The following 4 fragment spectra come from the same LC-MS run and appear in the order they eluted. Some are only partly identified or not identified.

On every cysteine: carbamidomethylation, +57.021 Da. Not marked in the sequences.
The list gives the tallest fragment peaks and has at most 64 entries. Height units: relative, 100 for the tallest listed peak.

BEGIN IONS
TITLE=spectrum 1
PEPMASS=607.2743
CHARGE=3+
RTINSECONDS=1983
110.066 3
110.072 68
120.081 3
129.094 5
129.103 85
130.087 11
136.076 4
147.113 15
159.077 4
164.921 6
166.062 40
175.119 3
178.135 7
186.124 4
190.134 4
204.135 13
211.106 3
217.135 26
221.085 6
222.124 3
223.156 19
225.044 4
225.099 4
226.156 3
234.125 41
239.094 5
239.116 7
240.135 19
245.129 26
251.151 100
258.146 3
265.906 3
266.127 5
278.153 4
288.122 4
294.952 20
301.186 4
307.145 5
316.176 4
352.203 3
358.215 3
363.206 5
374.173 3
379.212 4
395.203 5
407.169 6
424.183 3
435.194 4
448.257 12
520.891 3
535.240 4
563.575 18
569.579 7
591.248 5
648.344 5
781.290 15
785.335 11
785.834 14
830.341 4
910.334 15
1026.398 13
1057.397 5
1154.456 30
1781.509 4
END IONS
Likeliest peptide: SHNGDKHYVCKECGK isolated at M+1
Probability correct: 0.55
Lower-ranked matches: none found
Annotation: 147.113 y1, 204.135 y2, 225.099 b2, 129.103 y1-H2O, 130.087 y1-NH3, 186.124 y2-H2O, 591.248 b10-NH3++, 110.072 imm H, 136.076 imm Y

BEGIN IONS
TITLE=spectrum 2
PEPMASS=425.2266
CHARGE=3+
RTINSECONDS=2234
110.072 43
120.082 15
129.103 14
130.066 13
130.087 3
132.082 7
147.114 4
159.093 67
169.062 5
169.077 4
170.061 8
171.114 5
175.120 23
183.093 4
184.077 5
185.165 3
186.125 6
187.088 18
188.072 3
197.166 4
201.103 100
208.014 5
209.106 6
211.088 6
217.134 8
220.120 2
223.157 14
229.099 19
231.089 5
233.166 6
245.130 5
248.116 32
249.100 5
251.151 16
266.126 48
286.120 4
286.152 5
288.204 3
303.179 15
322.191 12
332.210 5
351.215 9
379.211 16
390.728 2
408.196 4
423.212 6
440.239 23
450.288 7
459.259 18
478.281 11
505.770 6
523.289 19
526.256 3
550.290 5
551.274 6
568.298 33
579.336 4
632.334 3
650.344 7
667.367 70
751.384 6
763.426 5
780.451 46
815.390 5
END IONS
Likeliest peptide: [+42.0106]-WGAHLVQHQR
Probability correct: 0.99
Lower-ranked matches: none found
Precursor mass error: +8.1 ppm | Order taken from the database: none
Annotation: 175.120 y1, 303.179 y2, 440.239 y3, 568.298 y4, 667.367 y5, 780.451 y6, 390.728 y6++, 459.259 y7++, 523.289 y9++, 229.099 b1, 286.120 b2, 286.152 y2-NH3, 423.212 y3-NH3, 550.290 y4-H2O, 551.274 y4-NH3, 650.344 y5-NH3, 763.426 y6-NH3, 201.103 a1, 209.106 internal-AH, 223.157 internal-HL-CO, 251.151 internal-HL, 266.126 internal-QH, 322.191 internal-AHL, 379.211 internal-GAHL, 478.281 internal-HLVQ, 110.072 imm H, 159.093 imm W

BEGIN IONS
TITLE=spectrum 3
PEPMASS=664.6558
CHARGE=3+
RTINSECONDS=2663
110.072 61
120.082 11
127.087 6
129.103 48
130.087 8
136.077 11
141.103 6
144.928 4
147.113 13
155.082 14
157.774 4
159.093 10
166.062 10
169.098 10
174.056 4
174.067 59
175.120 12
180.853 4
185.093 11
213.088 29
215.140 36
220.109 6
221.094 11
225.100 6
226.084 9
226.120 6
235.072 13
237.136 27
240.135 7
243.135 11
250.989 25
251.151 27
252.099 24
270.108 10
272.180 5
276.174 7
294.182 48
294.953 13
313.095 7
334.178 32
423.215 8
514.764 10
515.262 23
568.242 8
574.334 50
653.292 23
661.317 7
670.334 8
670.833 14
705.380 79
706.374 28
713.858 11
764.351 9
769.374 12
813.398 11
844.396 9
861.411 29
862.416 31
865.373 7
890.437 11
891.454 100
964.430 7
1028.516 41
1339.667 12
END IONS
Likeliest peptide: DPGPAQSPDVHWMGTGALR
Probability correct: 0.99
Lower-ranked matches: none found
Precursor mass error: +6.8 ppm | Order taken from the database: D1-P2, A5-Q6, P8-D9, G14-L18
Annotation: 175.120 y1, 574.334 y6, 705.380 y7, 891.454 y8, 1028.516 y9, 514.764 y9++, 1339.667 y12, 670.334 y12++, 713.858 y13++, 813.398 y15++, 890.437 y17++, 213.088 b2, 270.108 b3, 653.292 b7, 865.373 b9, 964.430 b10, 769.374 y14-NH3++, 252.099 b3-H2O, 185.093 a2, 127.087 internal-PG-CO, 141.103 internal-PA-CO, 155.082 internal-PG, 169.098 internal-PA, 226.120 internal-GPA, 237.136 internal-VH, 423.215 internal-VHW, 110.072 imm H, 159.093 imm W

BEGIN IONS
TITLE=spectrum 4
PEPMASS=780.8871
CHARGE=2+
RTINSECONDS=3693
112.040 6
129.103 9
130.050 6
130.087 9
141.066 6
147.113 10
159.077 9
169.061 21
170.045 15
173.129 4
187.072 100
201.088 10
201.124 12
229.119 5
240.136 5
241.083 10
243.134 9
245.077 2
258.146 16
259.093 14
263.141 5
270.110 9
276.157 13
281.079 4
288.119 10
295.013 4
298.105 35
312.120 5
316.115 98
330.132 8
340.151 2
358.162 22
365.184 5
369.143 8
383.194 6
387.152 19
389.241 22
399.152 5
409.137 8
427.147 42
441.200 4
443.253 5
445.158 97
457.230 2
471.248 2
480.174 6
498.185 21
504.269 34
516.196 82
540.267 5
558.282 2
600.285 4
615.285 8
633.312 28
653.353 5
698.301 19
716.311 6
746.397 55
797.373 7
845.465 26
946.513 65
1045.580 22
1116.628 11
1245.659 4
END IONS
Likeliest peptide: [+42.0106]-SGEEAVTVLEDLEK
Probability correct: 0.99
Lower-ranked matches: none found
Precursor mass error: +1.9 ppm | Order taken from the database: none
Annotation: 147.113 y1, 276.157 y2, 389.241 y3, 504.269 y4, 633.312 y5, 746.397 y6, 845.465 y7, 946.513 y8, 1045.580 y9, 1116.628 y10, 1245.659 y11, 130.050 b1, 187.072 b2, 316.115 b3, 445.158 b4, 516.196 b5, 716.311 b7, 129.103 y1-H2O, 130.087 y1-NH3, 258.146 y2-H2O, 169.061 b2-H2O, 298.105 b3-H2O, 427.147 b4-H2O, 498.185 b5-H2O, 698.301 b7-H2O, 797.373 b8-H2O, 159.077 a2, 288.119 a3, 173.129 internal-VT-CO, 201.088 internal-EA, 201.124 internal-VT, 229.119 internal-DL, 241.083 internal-EE-H2O, 243.134 internal-LE, 245.077 internal-ED, 259.093 internal-EE, 312.120 internal-EEA-H2O, 330.132 internal-EEA, 340.151 internal-LED-H2O, 358.162 internal-LED, 387.152 internal-GEEA, 443.253 internal-TVLE, 457.230 internal-VLED, 471.248 internal-LEDL

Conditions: In terms of species, the sample is from Homo sapiens. The digestion used trypsin. Fragmentation type: HCD.